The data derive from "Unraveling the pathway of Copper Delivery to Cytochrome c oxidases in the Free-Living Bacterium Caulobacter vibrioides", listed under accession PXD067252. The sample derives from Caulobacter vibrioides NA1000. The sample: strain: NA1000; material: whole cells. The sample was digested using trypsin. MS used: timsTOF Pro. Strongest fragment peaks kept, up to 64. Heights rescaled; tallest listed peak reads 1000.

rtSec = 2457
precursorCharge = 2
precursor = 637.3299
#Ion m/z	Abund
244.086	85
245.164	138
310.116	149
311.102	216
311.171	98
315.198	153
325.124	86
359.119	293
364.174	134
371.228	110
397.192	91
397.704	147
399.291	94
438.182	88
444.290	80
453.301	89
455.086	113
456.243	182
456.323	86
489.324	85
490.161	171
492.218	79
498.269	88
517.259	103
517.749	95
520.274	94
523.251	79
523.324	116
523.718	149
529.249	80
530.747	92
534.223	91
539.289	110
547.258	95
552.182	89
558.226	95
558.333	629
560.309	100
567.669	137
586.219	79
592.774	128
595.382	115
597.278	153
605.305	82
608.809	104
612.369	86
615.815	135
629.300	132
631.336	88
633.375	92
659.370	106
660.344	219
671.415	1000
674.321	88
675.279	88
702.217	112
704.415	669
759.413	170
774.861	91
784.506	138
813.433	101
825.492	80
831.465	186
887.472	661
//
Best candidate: NEDMILGLVGGR, 90%
Modifications: none; Chemical formula: C53H92N16O18S; Error: -3.4 ppm; Explained intensity: 23%; From protein: 3-hydroxy-3-methylglutaryl CoA synthase (CCNA_01498, A0A0H3C882); Stretches of unproven order: N1-D3, G7-R12
Fragment annotation: 359.119 [b3+] | 490.161 [b4+] | 558.333 [y6+] | 586.219 [b5-NH3+] | 671.415 [y7+] | 784.506 [y8+]